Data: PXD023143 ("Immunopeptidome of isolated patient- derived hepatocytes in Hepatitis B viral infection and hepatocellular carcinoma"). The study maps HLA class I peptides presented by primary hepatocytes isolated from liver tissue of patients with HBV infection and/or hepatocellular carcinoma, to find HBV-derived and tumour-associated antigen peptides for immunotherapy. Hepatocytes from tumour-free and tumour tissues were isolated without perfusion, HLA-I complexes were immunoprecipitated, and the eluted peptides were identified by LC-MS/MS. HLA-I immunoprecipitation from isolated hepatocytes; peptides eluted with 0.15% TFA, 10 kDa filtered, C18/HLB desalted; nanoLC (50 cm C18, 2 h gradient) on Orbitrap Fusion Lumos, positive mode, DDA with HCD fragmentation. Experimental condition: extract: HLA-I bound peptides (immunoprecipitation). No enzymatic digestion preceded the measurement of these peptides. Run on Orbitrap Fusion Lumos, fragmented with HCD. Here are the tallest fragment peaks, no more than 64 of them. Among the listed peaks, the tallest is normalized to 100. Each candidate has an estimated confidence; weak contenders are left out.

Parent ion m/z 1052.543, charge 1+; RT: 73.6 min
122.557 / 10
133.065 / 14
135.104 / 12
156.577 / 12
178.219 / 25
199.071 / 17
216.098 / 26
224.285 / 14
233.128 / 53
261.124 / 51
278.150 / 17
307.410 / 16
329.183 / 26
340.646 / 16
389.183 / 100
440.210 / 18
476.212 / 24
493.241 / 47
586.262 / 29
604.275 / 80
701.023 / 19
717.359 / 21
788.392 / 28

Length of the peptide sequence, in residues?
The peptide is 9 residues long.

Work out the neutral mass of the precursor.
Using (m/z − 1.00728) × 1, the mass is 1051.536 Da.

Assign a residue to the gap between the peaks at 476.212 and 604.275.
Taking the difference yields 128.063, in agreement with glutamine (Q), residue mass 128.059.

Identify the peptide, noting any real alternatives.
* PYQSQIAVF	confident

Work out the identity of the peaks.
- b2, 261.124
- b3, 389.183
- b4, 476.212
- b5, 604.275
- b6, 717.359
- b7, 788.392
- b5-H2O, 586.262
- a2, 233.128
- int QS, 216.098
- int SQI, 329.183

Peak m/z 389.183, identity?
m/z 389.183 is b3: the first 3 residues (PYQ), charge 1+.

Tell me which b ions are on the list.
b2, b3, b4, b5, b6 and b7.